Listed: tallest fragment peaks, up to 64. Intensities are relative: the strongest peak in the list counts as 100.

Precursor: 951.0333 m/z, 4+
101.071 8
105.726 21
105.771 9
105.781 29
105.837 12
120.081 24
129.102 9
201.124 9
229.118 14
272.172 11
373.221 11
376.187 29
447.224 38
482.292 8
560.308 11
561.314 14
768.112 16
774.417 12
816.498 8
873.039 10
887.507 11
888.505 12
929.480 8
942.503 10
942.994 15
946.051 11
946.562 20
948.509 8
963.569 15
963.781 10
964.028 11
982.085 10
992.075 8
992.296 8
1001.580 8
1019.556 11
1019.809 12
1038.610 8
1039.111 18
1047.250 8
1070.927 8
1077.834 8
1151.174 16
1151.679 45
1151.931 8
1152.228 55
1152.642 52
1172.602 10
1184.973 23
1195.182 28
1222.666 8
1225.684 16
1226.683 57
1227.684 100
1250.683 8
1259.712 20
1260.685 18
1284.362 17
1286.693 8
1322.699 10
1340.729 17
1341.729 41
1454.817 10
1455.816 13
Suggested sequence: ATVQLMRDLGSIQSPQNAFLLNLGLETLHLRVPR
Assignment confidence: 60%
Precursor neutral mass: 3800.104 Da
Fragment matches:
101.07  immonium Q
120.08  immonium F
272.17  y2
946.05  y16^2+
946.56  y16^2+ iso1
1038.61  y18^2+
1039.11  y18^2+ iso1
1151.17  y20^2+
1172.60  b11
Another precursor seems to contribute: DLFALNPELLEASITPR, charge 2, m/z 950.02; its peaks: b2 229.12, y3 373.22, b3 376.19, b4 447.22, b5 560.31, y11 1225.68

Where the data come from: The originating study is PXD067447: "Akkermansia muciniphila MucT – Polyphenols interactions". Biological source: Akkermansia muciniphila ATCC BAA-835. Proteins were subjected to digestion with trypsin. Note that the data were acquired on Orbitrap Exploris 480 with HCD fragmentation.